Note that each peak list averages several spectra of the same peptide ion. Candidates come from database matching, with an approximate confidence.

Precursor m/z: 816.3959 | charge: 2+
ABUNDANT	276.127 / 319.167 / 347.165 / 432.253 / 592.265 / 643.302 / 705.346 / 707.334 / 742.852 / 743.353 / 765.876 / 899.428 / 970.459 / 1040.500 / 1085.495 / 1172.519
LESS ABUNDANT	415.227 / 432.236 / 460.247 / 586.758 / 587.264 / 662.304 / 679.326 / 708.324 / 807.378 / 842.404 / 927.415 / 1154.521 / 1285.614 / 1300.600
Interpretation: FAGALSDAGHIC(cam)VEGK [99%]
Modified residues: carbamidomethylation on C12
Calculated mass: 1630.7773 Da
Share of listed intensity explained: 90%
Order taken from the database: V13-K16
Labelled peaks: 432.236 [y4]; 592.265 [y5]; 705.346 [y6]; 842.404 [y7]; 899.428 [y8]; 970.459 [y9]; 1085.495 [y10]; 1172.519 [y11]; 586.758 [y11++]; 1285.614 [y12]; 643.302 [y12++]; 707.334 [y14++]; 742.852 [y15++]; 276.127 [b3]; 347.165 [b4]; 460.247 [b5]; 662.304 [b7]; 927.415 [b10]; 1040.500 [b11]; 1154.521 [y11-H2O]; 319.167 [a4]; 432.253 [a5]; 807.378 [precursor-H2O++]; 587.264 [y11++ 13C]; 743.353 [y15++ 13C]

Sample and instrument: In terms of species, the sample is from Zea mays. Fragmentation: CID.